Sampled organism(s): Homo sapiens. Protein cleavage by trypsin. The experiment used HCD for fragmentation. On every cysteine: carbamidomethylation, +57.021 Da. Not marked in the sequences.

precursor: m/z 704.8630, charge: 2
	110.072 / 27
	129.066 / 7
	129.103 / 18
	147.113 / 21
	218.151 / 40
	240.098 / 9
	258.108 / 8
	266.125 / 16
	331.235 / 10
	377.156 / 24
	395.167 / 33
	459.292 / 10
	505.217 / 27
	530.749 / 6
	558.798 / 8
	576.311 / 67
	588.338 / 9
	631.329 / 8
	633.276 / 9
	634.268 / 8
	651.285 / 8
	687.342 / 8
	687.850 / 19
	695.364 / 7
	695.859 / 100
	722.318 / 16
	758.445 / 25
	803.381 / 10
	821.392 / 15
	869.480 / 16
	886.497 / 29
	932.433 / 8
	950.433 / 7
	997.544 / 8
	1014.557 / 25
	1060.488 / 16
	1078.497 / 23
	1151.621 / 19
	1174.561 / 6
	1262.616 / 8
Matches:
#1 Q(deam)QHQQAVEQIAK (prob. 90%)
#2 QQ(deam)HQQAVEQIAK (prob. 10%)
The peaks do not settle the modification site.
Formula: C59H97N19O21
Theoretical neutral mass: 1407.7106 Da
Mass error: +0.6 ppm
Protein's organism: Homo sapiens
Measured neutral mass: 1407.711 Da
Residues whose order the peaks leave open: Q1-Q2
Peak assignments (first sequence):
	110.072 / 27 imm. H
	129.066 / 7 none
	129.103 / 18 y1-H2O+
	147.113 / 21 y1+
	218.151 / 40 y2+
	240.098 / 9 b2-H2O+
	258.108 / 8 b2+
	266.125 / 16 internal-QH
	331.235 / 10 y3+
	377.156 / 24 b3-H2O+
	395.167 / 33 b3+
	459.292 / 10 y4+
	505.217 / 27 b4-H2O+
	530.749 / 6 b9-H2O++
	558.798 / 8 none
	576.311 / 67 y10++
	588.338 / 9 y5+
	631.329 / 8 y11-H2O++
	633.276 / 9 b5-H2O+
	634.268 / 8 b5-NH3+
	651.285 / 8 b5+
	687.342 / 8 none
	687.850 / 19 none
	695.364 / 7 none
	695.859 / 100 precursor-H2O++
	722.318 / 16 b6+
	758.445 / 25 y7+
	803.381 / 10 b7-H2O+
	821.392 / 15 b7+
	869.480 / 16 y8-NH3+
	886.497 / 29 y8+
	932.433 / 8 b8-H2O+
	950.433 / 7 b8+
	997.544 / 8 y9-NH3+
	1014.557 / 25 y9+
	1060.488 / 16 b9-H2O+
	1078.497 / 23 b9+
	1151.621 / 19 y10+
	1174.561 / 6 b10-NH3+
	1262.616 / 8 b11+